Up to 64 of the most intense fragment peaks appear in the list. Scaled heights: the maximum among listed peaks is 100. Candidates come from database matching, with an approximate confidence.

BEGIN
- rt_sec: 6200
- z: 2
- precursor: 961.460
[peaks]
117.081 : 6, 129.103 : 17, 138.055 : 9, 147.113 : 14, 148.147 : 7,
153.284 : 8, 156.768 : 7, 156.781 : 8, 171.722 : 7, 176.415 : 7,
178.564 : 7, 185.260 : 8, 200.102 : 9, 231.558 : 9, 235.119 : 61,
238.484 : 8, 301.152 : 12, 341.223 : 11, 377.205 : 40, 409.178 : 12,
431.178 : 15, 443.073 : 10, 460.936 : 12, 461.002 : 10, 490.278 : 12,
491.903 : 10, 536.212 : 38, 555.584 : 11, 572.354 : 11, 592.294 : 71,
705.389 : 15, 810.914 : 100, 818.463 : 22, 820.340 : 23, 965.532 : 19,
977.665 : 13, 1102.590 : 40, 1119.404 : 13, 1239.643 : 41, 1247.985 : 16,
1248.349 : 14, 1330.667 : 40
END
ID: DADPHFHHFLLSQTEK
Chance of being right: 0.90
Modifications: none | Molecular formula: C87H124N24O26 | Calculated monoisotopic mass: 1920.9119 Da | Protein: Cytokine-like nuclear factor N-PAC (GLYR1, Q49A26) | Residues: 212-227 | Neutral mass: 1920.905 Da
Annotation: 129.10 is y1-H2O; 147.11 is y1; 235.12 is int. PH; 377.21 is y3; 536.21 is b5; 592.29 is y5; 810.91 is y13 2+; 818.46 is y7; 820.34 is b7; 965.53 is y8; 1102.59 is y9; 1239.64 is y10

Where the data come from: The origin of the sample is Homo sapiens. Sample conditions: strain: HEK293T; material: cells; method: Q Exactive, data-dependent MS/MS. Proteins were subjected to digestion with trypsin. Tandem mass spectra were obtained by HCD.